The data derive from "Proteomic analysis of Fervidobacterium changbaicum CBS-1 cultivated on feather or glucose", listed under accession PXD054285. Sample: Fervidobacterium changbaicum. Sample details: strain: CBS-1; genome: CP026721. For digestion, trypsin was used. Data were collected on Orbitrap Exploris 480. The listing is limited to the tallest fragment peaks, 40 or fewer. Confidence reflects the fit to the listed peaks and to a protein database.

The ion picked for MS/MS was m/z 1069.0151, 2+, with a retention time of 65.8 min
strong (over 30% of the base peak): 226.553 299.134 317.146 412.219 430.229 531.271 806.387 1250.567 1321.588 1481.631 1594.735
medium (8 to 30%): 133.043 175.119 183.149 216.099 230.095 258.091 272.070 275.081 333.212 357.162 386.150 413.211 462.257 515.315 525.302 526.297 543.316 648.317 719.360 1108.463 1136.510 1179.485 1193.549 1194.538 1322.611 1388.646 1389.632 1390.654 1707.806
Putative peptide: TNTILIC(cam)AGGGC(cam)ISAGEESVK
Confidence: 99%
Lower-ranked matches: none
PTMs: carbamidomethylation on C7 and carbamidomethylation on C12
Elemental formula: C87H149N25O33S2
Calculated monoisotopic mass: 2136.0191 Da
Precursor error: -1.6 ppm
Matched intensity: 64%
Bonds covered: 14 of 20
Source protein: NADH-quinone oxidoreductase subunit NuoF (CBS1_03035, A0ABX5QRD5)
Protein positions: 5-25
Peak labels:
333.212: y3
462.257: y4
648.317: y6
719.360: y7
806.387: y8
1136.510: y11
1193.549: y12
1250.567: y13
1321.588: y14
1481.631: y15
1594.735: y16
1707.806: y17
216.099: b2
317.146: b3
430.229: b4
543.316: b5
299.134: b3-H2O
412.219: b4-H2O
525.302: b5-H2O
526.297: b5-NH3
515.315: a5
275.081: GGC(cam) internal
133.043: imm. C(cam)